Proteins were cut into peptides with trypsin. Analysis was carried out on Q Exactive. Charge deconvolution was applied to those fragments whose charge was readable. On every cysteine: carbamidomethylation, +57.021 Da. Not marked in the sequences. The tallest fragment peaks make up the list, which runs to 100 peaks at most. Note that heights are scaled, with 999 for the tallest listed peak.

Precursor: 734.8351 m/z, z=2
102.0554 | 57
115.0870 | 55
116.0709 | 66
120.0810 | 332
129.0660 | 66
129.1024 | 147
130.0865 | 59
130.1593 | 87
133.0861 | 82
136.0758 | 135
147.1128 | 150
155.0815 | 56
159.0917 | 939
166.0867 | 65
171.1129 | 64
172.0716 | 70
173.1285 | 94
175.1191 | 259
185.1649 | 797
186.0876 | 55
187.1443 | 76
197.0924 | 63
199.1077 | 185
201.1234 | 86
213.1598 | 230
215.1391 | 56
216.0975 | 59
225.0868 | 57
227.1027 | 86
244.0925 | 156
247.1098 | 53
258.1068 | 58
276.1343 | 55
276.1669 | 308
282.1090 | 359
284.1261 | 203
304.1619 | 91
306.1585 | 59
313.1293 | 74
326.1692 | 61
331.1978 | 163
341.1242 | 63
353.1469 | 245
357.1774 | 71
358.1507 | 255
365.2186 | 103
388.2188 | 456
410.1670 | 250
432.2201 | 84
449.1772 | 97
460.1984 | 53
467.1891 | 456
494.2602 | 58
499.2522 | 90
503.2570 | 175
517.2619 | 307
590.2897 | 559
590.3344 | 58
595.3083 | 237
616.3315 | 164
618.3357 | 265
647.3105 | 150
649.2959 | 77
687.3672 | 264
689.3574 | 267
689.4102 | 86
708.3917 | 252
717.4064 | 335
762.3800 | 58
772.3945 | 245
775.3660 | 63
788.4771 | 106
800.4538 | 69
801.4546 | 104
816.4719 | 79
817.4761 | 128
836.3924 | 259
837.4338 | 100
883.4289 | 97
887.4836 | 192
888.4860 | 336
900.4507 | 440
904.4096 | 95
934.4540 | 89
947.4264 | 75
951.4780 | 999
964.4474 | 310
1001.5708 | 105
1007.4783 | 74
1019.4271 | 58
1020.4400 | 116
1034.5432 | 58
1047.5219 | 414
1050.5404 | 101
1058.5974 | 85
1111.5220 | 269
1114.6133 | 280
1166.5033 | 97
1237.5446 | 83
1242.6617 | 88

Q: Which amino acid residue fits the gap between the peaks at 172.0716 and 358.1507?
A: They sit 186.0791 apart, and that matches tryptophan (W) (residue mass 186.0793).

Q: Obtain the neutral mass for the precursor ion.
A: It is 1467.656 Da, since (m/z − 1.00728) × 2 gives that value.

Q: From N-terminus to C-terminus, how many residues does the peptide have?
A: The peptide is 12 residues long.

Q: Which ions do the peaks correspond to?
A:
m/z 175.1191: y1
m/z 304.1619: y2
m/z 432.2201: y3
m/z 503.2570: y4
m/z 590.2897: y5
m/z 689.3574: y6
m/z 836.3924: y7
m/z 964.4474: y8
m/z 1111.5220: y9
m/z 172.0716: b2
m/z 358.1507: b3
m/z 772.3945: y7-CH4SO
m/z 900.4507: y8-CH4SO
m/z 947.4264: y8-NH3
m/z 1047.5219: y9-CH4SO
m/z 341.1242: b3-NH3
m/z 102.0554: imm. E
m/z 120.0810: imm. F
m/z 159.0917: imm. W

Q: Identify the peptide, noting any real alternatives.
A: GNWFQM(+15.99)VSAQER
Reliability: secure, 99%

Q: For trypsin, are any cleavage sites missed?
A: No missed sites.

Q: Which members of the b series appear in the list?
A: b2 and b3.

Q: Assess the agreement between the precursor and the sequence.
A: By calculation the m/z is 734.8355, which means an error of -0.6 ppm.

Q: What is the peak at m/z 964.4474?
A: m/z 964.4474 represents y8, namely the last 8 residues (QMVSAQER), charge 1+.